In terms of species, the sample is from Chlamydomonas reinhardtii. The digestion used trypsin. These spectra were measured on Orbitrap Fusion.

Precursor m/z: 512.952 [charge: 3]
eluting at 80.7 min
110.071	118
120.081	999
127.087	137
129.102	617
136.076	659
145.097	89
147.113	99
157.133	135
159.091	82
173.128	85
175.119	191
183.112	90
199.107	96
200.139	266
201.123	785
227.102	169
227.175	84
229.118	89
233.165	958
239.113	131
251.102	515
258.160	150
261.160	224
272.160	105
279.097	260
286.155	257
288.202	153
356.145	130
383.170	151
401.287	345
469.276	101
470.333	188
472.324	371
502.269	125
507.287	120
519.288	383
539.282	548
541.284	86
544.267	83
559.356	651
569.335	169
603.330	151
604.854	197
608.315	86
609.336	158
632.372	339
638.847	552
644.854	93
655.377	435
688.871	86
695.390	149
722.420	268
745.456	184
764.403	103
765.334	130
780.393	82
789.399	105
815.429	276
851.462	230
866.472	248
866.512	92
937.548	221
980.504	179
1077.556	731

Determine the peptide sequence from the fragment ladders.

The neutral mass of the precursor (m/z 512.952, 3+) is 1535.834 Da.

y ions in order from the C-terminus, measured from water plus a proton (19.018):
y1 175.119: +156.101 = R
y2 288.202: +113.083 = L/I
y3 401.287: +113.085 = L/I
y4 472.324: +71.037 = A
y5 559.356: +87.032 = S
y6 722.420: +163.064 = Y
y7 851.462: +129.042 = E
y8 980.504: +129.042 = E
y9 1077.556: +97.052 = P
MH+ exceeds the last y ion by 459.29, corresponding to a stretch that the mass alone does not identify

Starting from a proton (1.007), the b series reads from the N-terminus:
b2 261.160: +260.153 = possibly F + L/I (order not shown)
b? 815.429: +554.269 = a stretch that the mass alone does not identify

Joining the ladders at b 261.160 and y 1077.556: 199.13 = possibly A + K (order not shown)

Together the steps give (260.153 Da)(199.13 Da)PEEYSALLR, with each open stretch written as its mass. Read L as L or I.

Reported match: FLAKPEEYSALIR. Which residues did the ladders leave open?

Gap 260.153 -> FL (260.152)
Gap 199.13 -> AK (199.132)
Whole peptide: calculated 1535.835 Da, measured 1535.834.

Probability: 0.99
Peak annotations:
m/z 120.081: F immonium
m/z 136.076: Y immonium
m/z 175.119: y1
m/z 199.107: internal PE-28
m/z 200.139: internal AK
m/z 227.102: internal PE
m/z 227.175: internal LI
m/z 233.165: a2
m/z 251.102: internal YS
m/z 261.160: b2
m/z 272.160: internal SAL
m/z 288.202: y2
m/z 356.145: internal PEE
m/z 401.287: y3
m/z 472.324: y4
m/z 539.282: y9^2+
m/z 559.356: y5
m/z 603.330: y10^2+
m/z 638.847: y11^2+
m/z 695.390: y12^2+
m/z 722.420: y6
m/z 815.429: b7
m/z 851.462: y7
m/z 980.504: y8
m/z 1077.556: y9